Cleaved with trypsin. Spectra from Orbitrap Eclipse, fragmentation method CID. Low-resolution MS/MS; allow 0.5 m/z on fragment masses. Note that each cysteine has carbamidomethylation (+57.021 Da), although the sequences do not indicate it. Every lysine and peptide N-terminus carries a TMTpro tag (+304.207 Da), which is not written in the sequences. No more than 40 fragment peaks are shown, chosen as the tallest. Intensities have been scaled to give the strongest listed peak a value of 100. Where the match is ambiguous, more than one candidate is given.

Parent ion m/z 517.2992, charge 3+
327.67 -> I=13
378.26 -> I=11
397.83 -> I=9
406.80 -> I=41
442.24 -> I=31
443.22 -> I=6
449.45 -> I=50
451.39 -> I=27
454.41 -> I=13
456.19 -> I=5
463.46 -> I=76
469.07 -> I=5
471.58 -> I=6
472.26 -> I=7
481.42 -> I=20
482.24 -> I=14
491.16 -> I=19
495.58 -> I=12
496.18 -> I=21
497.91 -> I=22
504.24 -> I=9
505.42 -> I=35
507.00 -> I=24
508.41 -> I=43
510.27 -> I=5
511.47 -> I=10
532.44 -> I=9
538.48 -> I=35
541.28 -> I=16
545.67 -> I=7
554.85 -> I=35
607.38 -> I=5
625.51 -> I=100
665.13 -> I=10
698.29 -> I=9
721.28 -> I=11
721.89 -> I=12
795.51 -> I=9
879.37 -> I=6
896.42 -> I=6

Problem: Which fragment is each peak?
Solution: 451.39: y1 | 538.48: y2 | 625.51: y3 | 795.51: y5 | 896.42: y6 | 554.85: y8(2+) | 442.24: b1 | 327.67: b3(2+) | 378.26: b4(2+) | 406.80: b5(2+) | 463.46: b6(2+) | 607.38: y3-18 | 454.41: b6-18(2+) | 443.22: b1 M+1

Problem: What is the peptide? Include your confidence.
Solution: HPDTGISSK, confident, 99%

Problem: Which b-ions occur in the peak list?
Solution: b1, b3, b4, b5 and b6.